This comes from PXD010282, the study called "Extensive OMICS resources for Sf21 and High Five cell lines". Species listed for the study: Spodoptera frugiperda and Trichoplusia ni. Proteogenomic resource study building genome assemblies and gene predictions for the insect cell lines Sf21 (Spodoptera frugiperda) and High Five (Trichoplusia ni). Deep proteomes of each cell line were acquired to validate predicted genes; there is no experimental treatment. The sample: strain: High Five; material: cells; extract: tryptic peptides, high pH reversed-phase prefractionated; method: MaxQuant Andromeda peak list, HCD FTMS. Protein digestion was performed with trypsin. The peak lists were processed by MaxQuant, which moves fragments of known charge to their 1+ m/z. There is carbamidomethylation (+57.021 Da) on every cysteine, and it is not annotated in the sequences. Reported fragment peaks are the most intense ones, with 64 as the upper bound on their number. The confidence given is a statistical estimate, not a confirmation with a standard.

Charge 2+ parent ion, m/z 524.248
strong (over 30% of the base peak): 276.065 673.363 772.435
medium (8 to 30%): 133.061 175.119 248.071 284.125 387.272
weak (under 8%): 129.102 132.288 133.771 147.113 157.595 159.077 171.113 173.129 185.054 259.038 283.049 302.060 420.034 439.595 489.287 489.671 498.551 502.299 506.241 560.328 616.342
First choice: DCVGNDLVR (99%)
Modified residues: only the fixed ones
Backbone bonds with an ion: 6 of 8
Precursor neutral mass: 1046.481 Da
Peak identities:
- y1, 175.12
- a2, 248.07
- b2, 276.07
- y3, 387.27
- y4, 502.30
- y5, 616.34
- y6, 673.36
- y7, 772.44